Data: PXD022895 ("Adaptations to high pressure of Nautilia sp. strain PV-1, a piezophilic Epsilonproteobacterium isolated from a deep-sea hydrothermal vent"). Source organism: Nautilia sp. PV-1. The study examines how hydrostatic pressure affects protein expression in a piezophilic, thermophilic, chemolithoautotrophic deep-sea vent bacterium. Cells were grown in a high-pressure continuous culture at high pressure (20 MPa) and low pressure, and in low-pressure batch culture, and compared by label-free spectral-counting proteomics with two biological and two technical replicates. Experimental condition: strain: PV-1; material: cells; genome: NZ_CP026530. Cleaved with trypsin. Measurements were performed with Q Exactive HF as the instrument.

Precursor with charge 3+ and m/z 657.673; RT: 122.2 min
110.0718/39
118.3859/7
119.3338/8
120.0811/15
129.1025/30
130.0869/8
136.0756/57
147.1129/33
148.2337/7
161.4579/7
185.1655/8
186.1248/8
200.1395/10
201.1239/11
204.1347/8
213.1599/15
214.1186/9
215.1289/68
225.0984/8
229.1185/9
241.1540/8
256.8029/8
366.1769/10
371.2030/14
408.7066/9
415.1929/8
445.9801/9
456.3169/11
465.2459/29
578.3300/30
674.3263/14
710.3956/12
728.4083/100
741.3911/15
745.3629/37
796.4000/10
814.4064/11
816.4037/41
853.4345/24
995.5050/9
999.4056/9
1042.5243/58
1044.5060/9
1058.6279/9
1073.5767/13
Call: IPMVQSGTIDIAAASMTHK, 0.90
Modifications: none | Calculated mass: 1969.9965 Da | Backbone bonds with an ion: 7 of 18 | Protein: Extracellular solute-binding protein, family 3 (NAMH_0588, B9L8P6) | Precursor neutral mass: 1969.997 Da | Order not shown by the fragments: I1-T8, A14-H18
Peak identities:
110.0718/39 (immonium H)
118.3859/7 (n/a)
119.3338/8 (n/a)
120.0811/15 (n/a)
129.1025/30 (y1-H2O)
130.0869/8 (y1-NH3)
136.0756/57 (n/a)
147.1129/33 (y1)
148.2337/7 (n/a)
161.4579/7 (n/a)
185.1655/8 (n/a)
186.1248/8 (n/a)
200.1395/10 (n/a)
201.1239/11 (n/a)
204.1347/8 (n/a)
213.1599/15 (n/a)
214.1186/9 (int AAA)
215.1289/68 (n/a)
225.0984/8 (n/a)
229.1185/9 (n/a)
241.1540/8 (n/a)
256.8029/8 (n/a)
366.1769/10 (n/a)
371.2030/14 (n/a)
408.7066/9 (y8(2+))
415.1929/8 (n/a)
445.9801/9 (n/a)
456.3169/11 (n/a)
465.2459/29 (y9(2+))
578.3300/30 (n/a)
674.3263/14 (y6)
710.3956/12 (n/a)
728.4083/100 (n/a)
741.3911/15 (n/a)
745.3629/37 (y7)
796.4000/10 (b8-H2O)
814.4064/11 (b8)
816.4037/41 (y8)
853.4345/24 (n/a)
995.5050/9 (n/a)
999.4056/9 (n/a)
1042.5243/58 (b10)
1044.5060/9 (y10)
1058.6279/9 (n/a)
1073.5767/13 (n/a)